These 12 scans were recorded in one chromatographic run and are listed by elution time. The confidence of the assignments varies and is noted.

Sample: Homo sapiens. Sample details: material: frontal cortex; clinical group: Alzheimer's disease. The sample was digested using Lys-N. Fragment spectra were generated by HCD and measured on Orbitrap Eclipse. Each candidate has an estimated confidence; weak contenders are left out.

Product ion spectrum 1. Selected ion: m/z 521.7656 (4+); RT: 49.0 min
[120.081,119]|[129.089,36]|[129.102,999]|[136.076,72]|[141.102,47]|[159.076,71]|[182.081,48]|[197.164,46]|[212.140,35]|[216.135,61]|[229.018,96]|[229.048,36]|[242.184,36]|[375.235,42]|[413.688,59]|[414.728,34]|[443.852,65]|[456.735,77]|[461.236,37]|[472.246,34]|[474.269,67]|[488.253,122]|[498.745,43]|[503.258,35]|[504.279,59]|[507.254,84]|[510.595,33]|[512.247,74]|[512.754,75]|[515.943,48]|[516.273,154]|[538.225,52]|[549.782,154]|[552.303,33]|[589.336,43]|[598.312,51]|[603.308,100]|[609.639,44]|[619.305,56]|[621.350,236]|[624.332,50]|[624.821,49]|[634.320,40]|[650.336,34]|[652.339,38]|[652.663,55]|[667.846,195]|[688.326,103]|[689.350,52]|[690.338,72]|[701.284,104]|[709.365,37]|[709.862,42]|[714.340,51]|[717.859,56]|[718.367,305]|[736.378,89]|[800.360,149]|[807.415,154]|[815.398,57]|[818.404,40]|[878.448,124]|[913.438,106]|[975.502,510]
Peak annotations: {"y(4)": 474.269, "y(5)": 603.308, "y(7)": 818.404, "y(17)(3+)": 652.663, "b(2)": 242.184, "b(9)(2+)": 549.782, "b(10)(2+)": 598.312, "y(6)-NH3": 714.340, "y(16)-NH3(2+)": 913.438, "b(11)-H2O(2+)": 624.821, "Imm-Y": 136.076}
Sequences that fit: {"KIVYGH(cam)LDDPASQEIERG": "20%", "KIVYGHLD(cam)DPASQEIERG": "10%", "KIVYGHLDD(cam)PASQEIERG": "10%"}
The doubt is over which residue is modified.

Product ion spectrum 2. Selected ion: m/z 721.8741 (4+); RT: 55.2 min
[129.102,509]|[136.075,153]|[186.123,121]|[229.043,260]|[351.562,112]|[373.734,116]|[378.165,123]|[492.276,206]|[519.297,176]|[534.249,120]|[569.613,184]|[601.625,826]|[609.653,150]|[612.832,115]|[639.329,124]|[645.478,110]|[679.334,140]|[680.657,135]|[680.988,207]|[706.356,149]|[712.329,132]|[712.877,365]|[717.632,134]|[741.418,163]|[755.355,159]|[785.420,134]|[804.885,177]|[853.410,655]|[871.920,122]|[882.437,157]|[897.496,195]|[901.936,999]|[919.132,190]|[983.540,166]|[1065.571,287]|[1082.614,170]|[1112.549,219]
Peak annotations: {"y(12)(2+)": 755.355, "y(13)(2+)": 804.885, "y(14)(2+)": 853.410, "y(15)(2+)": 901.936, "y(15)(3+)": 601.625, "b(6)": 741.418, "b(8)": 983.540, "b(8)(2+)": 492.276, "b(9)": 1082.614, "Imm-Y": 136.075}
Sequences that fit: {"KNVDK(cam)VLEVPPVVYSRQEQEEEGR": "15%", "KNVD(cam)KVLEVPPVVYSRQEQEEEGR": "10%", "K(cam)NVDKVLEVPPVVYSRQEQEEEGR": "5%"}
The doubt is over which residue is modified.

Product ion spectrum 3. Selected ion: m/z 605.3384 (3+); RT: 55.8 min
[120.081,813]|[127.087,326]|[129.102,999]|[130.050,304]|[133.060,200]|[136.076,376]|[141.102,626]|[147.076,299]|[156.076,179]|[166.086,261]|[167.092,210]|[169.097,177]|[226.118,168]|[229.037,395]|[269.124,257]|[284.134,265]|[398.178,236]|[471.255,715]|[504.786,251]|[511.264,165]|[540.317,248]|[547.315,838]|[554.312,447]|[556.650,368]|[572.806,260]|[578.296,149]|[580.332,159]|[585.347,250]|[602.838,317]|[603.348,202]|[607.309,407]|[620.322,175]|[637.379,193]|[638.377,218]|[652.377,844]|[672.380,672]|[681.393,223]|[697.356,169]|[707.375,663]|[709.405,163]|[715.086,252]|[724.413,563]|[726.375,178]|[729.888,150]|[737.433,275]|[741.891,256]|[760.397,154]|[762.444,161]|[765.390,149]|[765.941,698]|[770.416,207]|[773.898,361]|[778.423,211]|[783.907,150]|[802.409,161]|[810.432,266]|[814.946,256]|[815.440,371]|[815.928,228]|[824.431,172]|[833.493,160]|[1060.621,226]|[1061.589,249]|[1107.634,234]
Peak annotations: {"y(2)": 147.076, "y(3)": 284.134, "y(5)": 398.178, "y(6)": 511.264, "y(8)": 707.375, "y(14)(2+)": 672.380, "y(15)(2+)": 729.888, "y(17)(2+)": 814.946, "b(4)": 471.255, "b(9)(2+)": 504.786, "b(10)": 1107.634, "b(10)(2+)": 554.312, "b(11)(2+)": 602.838, "b(12)(2+)": 652.377, "b(14)(2+)": 737.433, "b(15)(2+)": 765.941, "b(2)-NH3": 226.118, "b(7)-NH3": 778.423, "internal PARVNV": 637.379}
Sequences that fit: {"(cam)-KGLDPARVNVPVIGGHAG": "30%", "KGLD(cam)PARVNVPVIGGHAG": "25%", "K(cam)GLDPARVNVPVIGGHAG": "20%"}
The doubt is over which residue is modified.

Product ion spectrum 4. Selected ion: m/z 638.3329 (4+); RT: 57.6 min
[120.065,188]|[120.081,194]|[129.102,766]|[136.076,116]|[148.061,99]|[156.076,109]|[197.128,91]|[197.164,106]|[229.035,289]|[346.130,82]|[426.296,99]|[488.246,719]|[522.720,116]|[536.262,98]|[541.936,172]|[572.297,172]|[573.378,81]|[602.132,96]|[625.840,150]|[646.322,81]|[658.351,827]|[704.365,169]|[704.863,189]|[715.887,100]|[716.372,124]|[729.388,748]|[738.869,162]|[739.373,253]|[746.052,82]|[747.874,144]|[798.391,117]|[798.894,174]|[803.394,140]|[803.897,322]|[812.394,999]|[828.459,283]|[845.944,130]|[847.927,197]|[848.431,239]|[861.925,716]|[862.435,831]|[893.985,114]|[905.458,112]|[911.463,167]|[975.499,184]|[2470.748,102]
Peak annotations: {"y(4)": 488.246, "y(6)": 658.351, "y(7)": 729.388, "y(8)": 828.459, "y(11)(2+)": 572.297, "b(12)(2+)": 704.365, "b(13)(2+)": 747.874, "b(14)(2+)": 812.394, "b(14)(3+)": 541.936, "b(15)(2+)": 861.925, "b(16)(2+)": 911.463, "b(18)(2+)": 975.499, "b(13)-H2O(2+)": 738.869, "b(13)-NH3(2+)": 739.373, "b(14)-H2O(2+)": 803.394, "b(14)-NH3(2+)": 803.897, "b(12)(2+) iso1": 704.863}
Sequences that fit: {"KILRGQDHC(cam)GIESEVVAGIPRTD": "90%"}

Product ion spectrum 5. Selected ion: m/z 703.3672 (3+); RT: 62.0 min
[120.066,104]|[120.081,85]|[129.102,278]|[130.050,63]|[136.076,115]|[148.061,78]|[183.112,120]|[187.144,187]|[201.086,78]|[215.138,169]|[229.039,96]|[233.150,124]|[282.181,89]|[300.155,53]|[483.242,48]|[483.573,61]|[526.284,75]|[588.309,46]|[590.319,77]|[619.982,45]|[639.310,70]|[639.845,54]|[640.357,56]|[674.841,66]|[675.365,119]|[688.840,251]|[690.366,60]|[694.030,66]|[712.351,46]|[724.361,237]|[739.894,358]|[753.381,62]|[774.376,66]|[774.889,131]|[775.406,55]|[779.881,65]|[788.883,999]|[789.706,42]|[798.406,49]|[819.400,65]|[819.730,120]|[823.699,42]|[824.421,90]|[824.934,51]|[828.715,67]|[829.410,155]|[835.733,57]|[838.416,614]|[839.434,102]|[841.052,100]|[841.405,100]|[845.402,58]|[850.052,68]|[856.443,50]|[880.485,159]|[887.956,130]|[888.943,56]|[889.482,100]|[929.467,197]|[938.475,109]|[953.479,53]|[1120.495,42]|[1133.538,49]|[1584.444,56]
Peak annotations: {"y(1)": 120.066, "y(2)": 233.150, "b(2)(2+)": 129.102, "b(11)(2+)": 639.310, "b(12)(2+)": 688.840, "b(13)(2+)": 724.361, "b(14)(2+)": 788.883, "b(15)(2+)": 838.416, "b(16)(2+)": 887.956, "b(17)(2+)": 938.475, "y(2)-H2O": 215.138, "b(11)-H3PO4(2+)": 590.319, "b(14)-H3PO4(2+)": 739.894, "b(14)-H2O(2+)": 779.881, "b(15)-H2O(2+)": 829.410, "b(17)-H3PO4(2+)": 889.482, "b(17)-H2O(2+)": 929.467, "internal AE": 201.086, "internal EAV": 300.155}
Sequences that fit: {"KKAES(ph)PVKEEAVAEVVTIT": "80%"}

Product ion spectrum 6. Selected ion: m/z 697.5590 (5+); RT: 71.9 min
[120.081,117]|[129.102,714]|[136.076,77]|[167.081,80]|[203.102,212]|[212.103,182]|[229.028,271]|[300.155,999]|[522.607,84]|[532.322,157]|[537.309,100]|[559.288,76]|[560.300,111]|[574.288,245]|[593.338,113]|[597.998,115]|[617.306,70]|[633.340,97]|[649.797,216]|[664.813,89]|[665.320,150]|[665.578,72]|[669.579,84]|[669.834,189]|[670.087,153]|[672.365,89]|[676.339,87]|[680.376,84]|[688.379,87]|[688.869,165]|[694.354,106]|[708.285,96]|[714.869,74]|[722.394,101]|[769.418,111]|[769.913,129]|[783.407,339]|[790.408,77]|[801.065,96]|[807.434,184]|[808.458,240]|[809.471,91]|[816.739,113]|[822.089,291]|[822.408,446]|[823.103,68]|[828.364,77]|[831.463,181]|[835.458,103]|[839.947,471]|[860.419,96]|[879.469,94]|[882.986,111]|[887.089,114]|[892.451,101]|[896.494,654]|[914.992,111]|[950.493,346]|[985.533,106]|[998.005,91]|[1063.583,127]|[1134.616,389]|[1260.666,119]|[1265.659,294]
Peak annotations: {"y(5)": 593.338, "y(6)": 722.394, "y(7)": 835.458, "y(8)": 950.493, "y(9)": 1063.583, "y(10)": 1134.616, "y(11)": 1265.659, "y(11)(2+)": 633.340, "y(20)(3+)": 790.408, "y(10)-NH3(2+)": 559.288, "y(12)-H2O(2+)": 688.379, "y(12)-NH3(2+)": 688.869, "b(7)-NH3": 828.364, "Imm-Y": 136.076}
Sequences that fit: {"KWEMAAQLREYQDLLN(deam)VKMALDIEIAAYR picked at isotope +1": "60%", "KWEMAAQLREYQ(deam)DLLNVKMALDIEIAAYR picked at isotope +1": "15%", "KWEMAAQ(deam)LREYQDLLNVKMALDIEIAAYR picked at isotope +1": "10%", "KWEMAAQLREYQDLLNVKMALDIEIAAYR picked at isotope +2": "5%"}
The extra dalton could be deamidation or an isotope peak.

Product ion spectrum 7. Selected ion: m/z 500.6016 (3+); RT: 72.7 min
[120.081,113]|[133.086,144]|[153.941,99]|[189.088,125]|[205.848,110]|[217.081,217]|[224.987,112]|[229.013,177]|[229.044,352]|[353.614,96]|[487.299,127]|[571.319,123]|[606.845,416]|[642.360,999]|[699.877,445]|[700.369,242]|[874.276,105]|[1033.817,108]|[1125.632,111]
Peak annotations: {"y(4)": 487.299, "y(10)(2+)": 571.319, "y(11)(2+)": 606.845, "y(12)(2+)": 642.360, "y(13)(2+)": 699.877, "b(2)": 217.081, "a(2)": 189.088}
Sequences that fit: {"TDAAARNAELLRQA": "90%"}

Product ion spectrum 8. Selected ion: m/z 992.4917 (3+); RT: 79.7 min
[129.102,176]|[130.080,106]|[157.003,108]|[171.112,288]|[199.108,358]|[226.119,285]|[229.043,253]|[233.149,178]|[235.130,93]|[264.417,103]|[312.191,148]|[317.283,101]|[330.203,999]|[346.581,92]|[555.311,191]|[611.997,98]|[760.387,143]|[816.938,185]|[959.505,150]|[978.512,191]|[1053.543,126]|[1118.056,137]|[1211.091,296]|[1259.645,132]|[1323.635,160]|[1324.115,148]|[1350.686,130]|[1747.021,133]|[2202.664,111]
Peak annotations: {"y(2)": 233.149, "y(3)": 330.203, "y(5)": 555.311, "b(2)(2+)": 129.102, "b(15)(2+)": 760.387, "b(16)(2+)": 816.938, "b(20)(2+)": 1053.543, "b(21)(2+)": 1118.056, "b(23)(2+)": 1211.091, "b(25)(2+)": 1323.635, "y(3)-H2O": 312.191, "internal AV": 171.112, "internal PT": 199.108, "internal PQ": 226.119}
Sequences that fit: {"KKPQSAVYSTGSN(deam)GILLC(cam)EAEGEPQPTI": "85%", "KKPQ(deam)SAVYSTGSNGILLC(cam)EAEGEPQPTI": "5%"}
The doubt is over which residue is modified.

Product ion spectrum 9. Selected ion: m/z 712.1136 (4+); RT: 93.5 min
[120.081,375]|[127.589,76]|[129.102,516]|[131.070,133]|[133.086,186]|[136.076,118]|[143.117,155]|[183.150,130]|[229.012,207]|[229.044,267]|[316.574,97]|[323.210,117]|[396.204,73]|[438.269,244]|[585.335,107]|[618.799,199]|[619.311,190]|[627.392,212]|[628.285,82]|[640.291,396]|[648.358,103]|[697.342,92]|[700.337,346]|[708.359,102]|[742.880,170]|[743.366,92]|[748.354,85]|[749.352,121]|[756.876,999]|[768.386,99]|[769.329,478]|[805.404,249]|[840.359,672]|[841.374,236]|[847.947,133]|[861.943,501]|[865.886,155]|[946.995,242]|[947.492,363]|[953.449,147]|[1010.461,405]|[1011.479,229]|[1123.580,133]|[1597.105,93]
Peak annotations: {"y(5)": 640.291, "y(6)": 769.329, "y(7)": 840.359, "y(8)": 953.449, "y(9)": 1010.461, "b(7)": 743.366, "b(11)(2+)": 618.799, "b(12)(2+)": 700.337, "b(13)(2+)": 756.876, "b(14)(2+)": 805.404, "b(15)(2+)": 861.943, "b(17)(2+)": 946.995, "b(13)-NH3(2+)": 748.354, "Imm-F": 120.081, "Imm-Y": 136.076, "b(17)(2+) iso1": 947.492}
Sequences that fit: {"KIANDNSLNHEYLPILGLAEFRSC(cam)A": "90%"}

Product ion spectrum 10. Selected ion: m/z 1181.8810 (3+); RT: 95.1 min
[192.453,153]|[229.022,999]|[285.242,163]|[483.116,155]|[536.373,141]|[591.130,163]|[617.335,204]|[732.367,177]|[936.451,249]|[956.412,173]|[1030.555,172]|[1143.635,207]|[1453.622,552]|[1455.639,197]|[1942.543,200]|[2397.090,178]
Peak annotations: {"y(7)": 617.335, "y(8)": 732.367, "y(10)": 936.451, "y(15)": 1453.622, "b(9)": 1030.555, "b(10)": 1143.635}
Sequences that fit: {"KVTEM(ox)LVNVLNIC(cam)SDDELGSEEDGFDGATAAAR picked at isotope +1": "60%"}

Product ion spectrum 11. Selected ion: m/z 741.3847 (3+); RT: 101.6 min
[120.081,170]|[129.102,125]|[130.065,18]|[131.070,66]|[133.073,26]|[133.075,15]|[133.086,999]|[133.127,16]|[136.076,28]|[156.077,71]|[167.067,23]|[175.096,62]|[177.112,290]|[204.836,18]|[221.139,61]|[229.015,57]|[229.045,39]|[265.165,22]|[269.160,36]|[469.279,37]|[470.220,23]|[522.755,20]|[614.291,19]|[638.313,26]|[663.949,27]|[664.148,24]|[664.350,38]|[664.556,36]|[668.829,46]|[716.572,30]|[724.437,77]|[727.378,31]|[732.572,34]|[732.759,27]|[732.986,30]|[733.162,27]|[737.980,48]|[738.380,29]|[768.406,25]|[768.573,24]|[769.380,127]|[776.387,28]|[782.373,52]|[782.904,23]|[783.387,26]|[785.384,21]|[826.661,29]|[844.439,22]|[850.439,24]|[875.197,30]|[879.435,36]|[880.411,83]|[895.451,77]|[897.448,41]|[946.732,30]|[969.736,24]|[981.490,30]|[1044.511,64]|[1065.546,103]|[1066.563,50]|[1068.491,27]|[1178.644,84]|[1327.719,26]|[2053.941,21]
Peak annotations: {"y(1)": 156.077, "y(2)": 269.160, "y(4)": 469.279, "y(7)": 769.380, "y(8)": 897.448, "y(9)": 1044.511, "y(9)(2+)": 522.755, "y(12)": 1327.719, "y(12)(2+)": 664.350, "y(16)(2+)": 850.439, "b(6)": 638.313, "b(8)": 782.373, "b(9)": 895.451, "b(11)": 1065.546, "b(12)": 1178.644, "b(14)(2+)": 727.378, "y(8)-H2O": 879.435, "y(8)-NH3": 880.411, "Imm-F": 120.081}
Sequences that fit: {"KEPAPDSGLLGLFQGQN(deam)SLLH": "75%", "KEPAPDSGLLGLFQGQ(deam)NSLLH": "20%"}
The doubt is over which residue is modified.

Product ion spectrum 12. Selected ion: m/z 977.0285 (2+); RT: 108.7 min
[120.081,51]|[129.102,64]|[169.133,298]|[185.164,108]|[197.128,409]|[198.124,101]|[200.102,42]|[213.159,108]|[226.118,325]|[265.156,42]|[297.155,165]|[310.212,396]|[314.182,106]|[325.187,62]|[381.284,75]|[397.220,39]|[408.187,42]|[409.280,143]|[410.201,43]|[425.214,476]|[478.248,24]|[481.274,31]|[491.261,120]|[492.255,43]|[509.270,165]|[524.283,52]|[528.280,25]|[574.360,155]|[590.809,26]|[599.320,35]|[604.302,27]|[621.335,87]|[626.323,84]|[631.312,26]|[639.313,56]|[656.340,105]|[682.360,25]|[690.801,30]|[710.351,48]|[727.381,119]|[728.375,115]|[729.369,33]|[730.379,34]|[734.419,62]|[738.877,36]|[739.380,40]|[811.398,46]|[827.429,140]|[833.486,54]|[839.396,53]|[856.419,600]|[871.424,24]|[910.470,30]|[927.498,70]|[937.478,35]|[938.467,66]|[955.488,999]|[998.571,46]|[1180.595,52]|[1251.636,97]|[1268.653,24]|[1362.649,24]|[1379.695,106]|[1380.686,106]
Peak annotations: {"y(2)": 265.156, "y(5)": 574.360, "y(9)": 998.571, "b(2)": 226.118, "b(4)": 410.201, "b(5)": 509.270, "b(6)": 656.340, "b(7)": 727.381, "b(8)": 856.419, "b(9)": 955.488, "b(11)": 1180.595, "b(12)": 1251.636, "b(13)": 1379.695, "b(5)-H2O": 491.261, "b(9)-H2O": 937.478, "a(2)": 198.124, "a(5)": 481.274, "a(9)": 927.498, "internal VP-CO": 169.133, "internal VL-CO": 185.164, "internal VP": 197.128, "internal QA": 200.102, "internal VL": 213.159, "internal PQA": 297.155, "internal PVL": 310.212, "internal VPQ": 325.187, "internal PVLV": 409.280, "internal PQAQ": 425.214, "internal PPSVF": 528.280, "internal PPSVFA": 599.320, "internal PQAQPV": 621.335, "internal PSVFAE": 631.312, "Imm-F": 120.081, "b(13) iso1": 1380.686}
Sequences that fit: {"(cam)-APPSVFAEVPQAQPVLVF": "45%"}